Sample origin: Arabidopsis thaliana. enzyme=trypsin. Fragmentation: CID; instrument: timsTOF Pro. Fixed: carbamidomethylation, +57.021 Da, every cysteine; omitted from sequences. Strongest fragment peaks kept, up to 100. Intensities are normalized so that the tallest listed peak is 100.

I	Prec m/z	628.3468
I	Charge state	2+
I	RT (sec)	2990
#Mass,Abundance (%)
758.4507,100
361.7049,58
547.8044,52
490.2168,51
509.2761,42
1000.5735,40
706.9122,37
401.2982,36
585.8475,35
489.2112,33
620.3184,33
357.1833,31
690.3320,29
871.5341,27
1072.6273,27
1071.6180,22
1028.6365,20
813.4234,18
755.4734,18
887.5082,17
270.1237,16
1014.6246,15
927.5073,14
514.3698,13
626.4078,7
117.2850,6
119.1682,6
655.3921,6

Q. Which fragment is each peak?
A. 401.2982 y3, 514.3698 y4, 758.4507 y6, 871.5341 y7, 1000.5735 y8, 1071.6180 y9, 1072.6273 y9 M+1

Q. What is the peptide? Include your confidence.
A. SPAEIEDIILR, 0.99

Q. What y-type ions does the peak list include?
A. y3, y4, y6, y7, y8 and y9.

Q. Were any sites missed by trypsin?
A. No missed cleavages.

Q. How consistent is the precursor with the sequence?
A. -2.3 ppm, based on a calculated m/z of 628.3483.

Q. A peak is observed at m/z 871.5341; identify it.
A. m/z 871.5341: y7, the last 7 residues (IEDIILR), charge 1+.